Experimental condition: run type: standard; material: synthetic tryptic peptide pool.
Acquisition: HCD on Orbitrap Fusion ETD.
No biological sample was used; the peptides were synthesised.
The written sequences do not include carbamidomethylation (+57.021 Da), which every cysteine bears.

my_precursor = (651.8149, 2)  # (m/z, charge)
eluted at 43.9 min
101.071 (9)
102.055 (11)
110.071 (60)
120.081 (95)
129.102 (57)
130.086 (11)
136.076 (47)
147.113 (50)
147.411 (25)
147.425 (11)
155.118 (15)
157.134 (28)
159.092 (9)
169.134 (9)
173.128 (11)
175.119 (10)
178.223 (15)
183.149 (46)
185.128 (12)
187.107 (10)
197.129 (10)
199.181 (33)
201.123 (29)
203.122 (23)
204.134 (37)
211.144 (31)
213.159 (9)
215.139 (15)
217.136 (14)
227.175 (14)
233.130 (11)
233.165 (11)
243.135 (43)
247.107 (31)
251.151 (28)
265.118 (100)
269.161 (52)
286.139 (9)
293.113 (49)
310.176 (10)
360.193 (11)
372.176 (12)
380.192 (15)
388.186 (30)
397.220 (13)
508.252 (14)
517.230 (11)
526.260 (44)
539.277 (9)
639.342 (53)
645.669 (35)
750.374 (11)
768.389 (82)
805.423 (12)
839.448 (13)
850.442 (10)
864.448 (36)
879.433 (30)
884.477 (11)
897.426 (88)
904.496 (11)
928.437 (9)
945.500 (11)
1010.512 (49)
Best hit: EYLEEIEQHL (confidence 99%)
PTMs: none; Formula: C58H87N13O21; Calculated mass: 1301.6139 Da; Error: +1.0 ppm; Residues whose order the peaks leave open: E1-Y2, H9-L10
Annotated peaks: y2 at 269.161; y3 at 397.220; y4 at 526.260; y5 at 639.342; y6 at 768.389; y7 at 897.426; y8 at 1010.512; b2 at 293.113; y2-H2O at 251.151; y3-NH3 at 380.192; y4-H2O at 508.252; y6-H2O at 750.374; b3-H2O at 388.186; b4-H2O at 517.230; a1 at 102.055; a2 at 265.118; int LE-CO at 215.139; int LE at 243.135; int LEE at 372.176; imm(Q) at 101.071; imm(H) at 110.071; imm(Y) at 136.076